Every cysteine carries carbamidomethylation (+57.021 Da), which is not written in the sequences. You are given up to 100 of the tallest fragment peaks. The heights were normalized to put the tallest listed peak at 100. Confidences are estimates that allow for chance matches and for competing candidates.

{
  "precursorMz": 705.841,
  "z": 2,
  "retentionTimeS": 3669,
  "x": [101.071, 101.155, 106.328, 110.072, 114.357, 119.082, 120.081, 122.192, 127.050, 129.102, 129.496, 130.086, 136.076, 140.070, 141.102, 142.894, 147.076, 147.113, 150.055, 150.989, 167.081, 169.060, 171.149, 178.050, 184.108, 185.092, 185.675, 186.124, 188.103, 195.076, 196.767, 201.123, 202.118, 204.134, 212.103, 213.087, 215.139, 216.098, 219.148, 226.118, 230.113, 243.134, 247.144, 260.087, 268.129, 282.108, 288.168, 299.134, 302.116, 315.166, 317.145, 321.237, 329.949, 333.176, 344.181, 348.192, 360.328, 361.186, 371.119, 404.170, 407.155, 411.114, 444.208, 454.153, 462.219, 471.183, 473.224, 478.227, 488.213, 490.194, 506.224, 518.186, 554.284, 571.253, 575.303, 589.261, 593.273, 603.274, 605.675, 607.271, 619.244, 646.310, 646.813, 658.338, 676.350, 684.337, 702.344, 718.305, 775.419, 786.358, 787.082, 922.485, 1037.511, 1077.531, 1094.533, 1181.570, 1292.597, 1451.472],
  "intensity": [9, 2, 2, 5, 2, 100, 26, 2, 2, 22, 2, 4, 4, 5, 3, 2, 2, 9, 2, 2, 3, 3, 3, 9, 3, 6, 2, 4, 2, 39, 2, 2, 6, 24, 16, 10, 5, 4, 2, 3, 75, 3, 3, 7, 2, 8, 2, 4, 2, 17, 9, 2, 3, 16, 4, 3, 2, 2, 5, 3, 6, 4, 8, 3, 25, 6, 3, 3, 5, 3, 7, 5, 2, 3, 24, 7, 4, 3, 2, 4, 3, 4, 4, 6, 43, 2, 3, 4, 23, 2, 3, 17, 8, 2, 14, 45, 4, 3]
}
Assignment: TQSGDFVTLEEGK (0.99)
PTMs: none; Chemical formula: C60H95N15O24; Calculated monoisotopic mass: 1409.6674 Da; Explained intensity: 63%; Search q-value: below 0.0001; Organism: Dicentrarchus labrax; Measured neutral mass: 1409.667 Da; Order not shown by the fragments: T1-Q2
Assignments: 101.071 (Q immonium) | 120.081 (F immonium) | 129.102 (y1-H2O) | 130.086 (y1-NH3) | 147.113 (y1) | 186.124 (y2-H2O) | 188.103 (internal QS-CO) | 201.123 (internal VT) | 202.118 (a2) | 204.134 (y2) | 212.103 (b2-H2O) | 213.087 (b2-NH3) | 215.139 (internal TL) | 216.098 (internal QS) | 219.148 (internal FV-CO) | 230.113 (b2) | 243.134 (internal LE) | 247.144 (internal FV) | 260.087 (internal SGD) | 299.134 (b3-H2O) | 315.166 (y3-H2O) | 317.145 (b3) | 333.176 (y3) | 344.181 (internal TLE) | 348.192 (internal FVT) | 407.155 (internal SGDF) | 444.208 (y4-H2O) | 462.219 (y4) | 471.183 (b5-H2O) | 473.224 (internal TLEE) | 575.303 (y5) | 646.310 (y12-H2O²⁺) | 646.813 (y12-H2O²⁺ iso1) | 658.338 (y6-H2O) | 676.350 (y6) | 718.305 (b7-NH3) | 775.419 (y7) | 922.485 (y8) | 1037.511 (y9) | 1094.533 (y10) | 1181.570 (y11) | 1292.597 (y12-NH3)

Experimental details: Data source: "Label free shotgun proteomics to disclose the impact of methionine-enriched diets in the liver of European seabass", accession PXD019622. Organism(s): Dicentrarchus labrax. Liver protein extracted in urea/thiourea/CHAPS, 2-D cleanup, SP3 preparation, Trypsin/LysC digestion; nanoLC on 50 cm C18 EASY-Spray column coupled to Q Exactive, positive DDA top-10 HCD; TOP3 precursor-intensity label-free quantification. Sample details: material: liver; time: 85 days of feeding. Proteins were proteolysed with trypsin. Measurements were performed with Q Exactive as the instrument.